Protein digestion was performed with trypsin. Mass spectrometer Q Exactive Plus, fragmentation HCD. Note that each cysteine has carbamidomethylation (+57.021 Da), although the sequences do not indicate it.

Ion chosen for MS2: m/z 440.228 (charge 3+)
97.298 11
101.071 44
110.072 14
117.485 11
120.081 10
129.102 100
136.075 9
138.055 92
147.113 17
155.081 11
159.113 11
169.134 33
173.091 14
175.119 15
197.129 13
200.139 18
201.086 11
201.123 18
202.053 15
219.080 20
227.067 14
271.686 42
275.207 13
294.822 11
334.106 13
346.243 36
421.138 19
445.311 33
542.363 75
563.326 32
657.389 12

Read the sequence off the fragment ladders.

At charge 3+, a precursor m/z of 440.228 gives a neutral mass of 1317.662 Da.

With water plus a proton (19.018) as the starting point, the y ladder from the C-terminus reads:
y1 147.113: +128.095 = K
y2 275.207: +128.094 = K
y3 346.243: +71.036 = A
y4 445.311: +99.068 = V
y5 542.363: +97.052 = P
y6 657.389: +115.026 = D
Going from the last y ion to the whole peptide (MH+): 661.28 = an unassigned stretch

b-ion ladder, read starting at the N-terminus, from a single proton (1.007):
b2 219.080: +218.073 = tentatively A + M(+15.99), or M + S, order unknown
b3 334.106: +115.026 = D
b4 421.138: +87.032 = S

Across the two ladders, b 421.138 to the complement of y 657.389: 241.15 = tentatively L/I + Q, order unknown

Sequence with mass gaps: [218.073 Da]DS[241.15 Da]DPVAKK.

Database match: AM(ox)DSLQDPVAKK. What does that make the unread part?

218.073 = AM(ox) (calculated 218.073)
241.15 = LQ (calculated 241.143)
The peptide's calculated mass is 1317.660 Da.

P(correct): 0.99
Peak labels:
y1-H2O	129.102
y5	542.363
Imm-Q	101.071
y5++	271.686
y3	346.243
y4	445.311
b2	219.080
b4	421.138
y1	147.113
y2	275.207
b3	334.106
y6	657.389
b2-CH4SO	155.081